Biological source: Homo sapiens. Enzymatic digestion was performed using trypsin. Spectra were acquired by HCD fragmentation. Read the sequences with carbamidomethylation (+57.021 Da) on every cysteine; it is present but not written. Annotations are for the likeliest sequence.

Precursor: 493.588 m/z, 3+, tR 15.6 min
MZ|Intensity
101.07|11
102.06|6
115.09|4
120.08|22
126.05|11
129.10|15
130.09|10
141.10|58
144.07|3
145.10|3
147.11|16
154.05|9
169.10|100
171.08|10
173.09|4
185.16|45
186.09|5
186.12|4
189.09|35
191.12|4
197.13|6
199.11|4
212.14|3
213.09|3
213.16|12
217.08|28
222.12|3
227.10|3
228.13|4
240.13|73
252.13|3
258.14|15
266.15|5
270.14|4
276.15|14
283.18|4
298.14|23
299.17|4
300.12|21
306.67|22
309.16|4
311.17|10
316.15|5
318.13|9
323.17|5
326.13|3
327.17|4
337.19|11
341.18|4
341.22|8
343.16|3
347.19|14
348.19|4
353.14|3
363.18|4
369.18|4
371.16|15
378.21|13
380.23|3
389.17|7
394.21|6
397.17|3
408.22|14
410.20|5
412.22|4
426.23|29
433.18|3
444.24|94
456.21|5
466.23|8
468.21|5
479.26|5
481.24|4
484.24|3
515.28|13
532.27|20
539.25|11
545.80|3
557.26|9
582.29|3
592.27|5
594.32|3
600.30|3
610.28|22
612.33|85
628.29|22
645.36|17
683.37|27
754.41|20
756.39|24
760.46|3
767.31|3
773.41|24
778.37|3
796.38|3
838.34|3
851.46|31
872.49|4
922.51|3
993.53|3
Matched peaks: 147.11 is y1, 276.15 is y2, 347.19 is y3, 444.24 is y4, 515.28 is y5, 258.14 is y5(2+), 612.33 is y6, 306.67 is y6(2+), 683.37 is y7, 754.41 is y8, 851.46 is y9, 426.23 is y9(2+), 922.51 is y10, 993.53 is y11, 545.80 is y12(2+), 217.08 is b2, 318.13 is b3, 389.17 is b4, 557.26 is b6, 628.29 is b7, 796.38 is b9, 129.10 is y1-H2O, 130.09 is y1-NH3, 594.32 is y6-H2O, 300.12 is b3-H2O, 371.16 is b4-H2O, 468.21 is b5-H2O, 539.25 is b6-H2O, 610.28 is b7-H2O, 778.37 is b9-H2O, 189.09 is a2, 600.30 is a7, 141.10 is internal AP-CO, 145.10 is internal TA-CO, 169.10 is internal AP, 173.09 is internal TA, 240.13 is internal APA, 252.13 is internal TAP-H2O, 266.15 is internal PAP, 270.14 is internal TAP, 298.14 is internal PAE, 311.17 is internal APAA, 337.19 is internal PAAP, 341.18 is internal TAPA, 369.18 is internal APAE, 408.22 is internal PAAPA, 466.23 is internal PAPAE, 479.26 is internal PAAPAA, 102.06 is Imm-E
Proposed sequence: SETAPAAPAAPAPAEK
How sure: 98%
Explained intensity: 72% | Cleavages seen: 14 of 15 | Protein: Histone H1.4 (H1-4, P10412) | Location: 2-17 | Species: Homo sapiens | Order not fixed by the main ion series: S1-E2